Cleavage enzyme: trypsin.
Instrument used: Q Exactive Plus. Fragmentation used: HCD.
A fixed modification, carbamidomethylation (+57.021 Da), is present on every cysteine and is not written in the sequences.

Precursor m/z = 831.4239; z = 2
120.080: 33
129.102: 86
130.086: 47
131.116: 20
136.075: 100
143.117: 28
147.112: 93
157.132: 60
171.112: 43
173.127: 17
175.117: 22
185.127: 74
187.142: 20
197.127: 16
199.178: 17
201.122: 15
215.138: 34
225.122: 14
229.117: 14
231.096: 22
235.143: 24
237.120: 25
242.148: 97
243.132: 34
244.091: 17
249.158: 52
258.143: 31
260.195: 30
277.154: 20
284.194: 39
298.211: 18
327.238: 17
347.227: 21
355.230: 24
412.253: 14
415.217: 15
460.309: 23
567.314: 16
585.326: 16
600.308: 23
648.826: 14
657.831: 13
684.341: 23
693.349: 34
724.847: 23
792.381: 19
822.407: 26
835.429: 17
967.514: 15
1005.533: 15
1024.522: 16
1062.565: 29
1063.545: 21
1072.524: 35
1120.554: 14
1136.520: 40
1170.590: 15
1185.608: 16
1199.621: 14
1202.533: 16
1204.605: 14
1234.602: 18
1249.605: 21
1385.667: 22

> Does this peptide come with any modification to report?
No modification to report.

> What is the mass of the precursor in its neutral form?
1660.833 Da, from (m/z − 1.00728) × 2.

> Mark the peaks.
y1 +K at 147.112, y2 +I at 260.195, y3 +S at 347.227, y4 +I at 460.309, y10 at 1062.565, y11 +H at 1199.621, y11(2+) at 600.308, y12(2+) +D at 657.831, y13 +A at 1385.667, y13(2+) at 693.349, b2 +YL at 277.154, b11 at 1202.533, y1-H2O at 129.102, y1-NH3 at 130.086, y12-H2O(2+) at 648.826, y13-H2O(2+) at 684.341, a2 at 249.158, p-H2O(2+) at 822.407, Y immonium at 136.075

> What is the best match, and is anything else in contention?
1. YLADHDTTGLDISIK (99%)

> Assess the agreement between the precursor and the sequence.
Error in ppm: +1.5 (calculated m/z 831.4227).

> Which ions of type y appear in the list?
y1, y2, y3, y4, y10, y11, y12 and y13.

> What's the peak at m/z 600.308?
The ion observed at m/z 600.308 is y11(2+). It represents the last 11 residues (HDTTGLDISIK), charge 2+.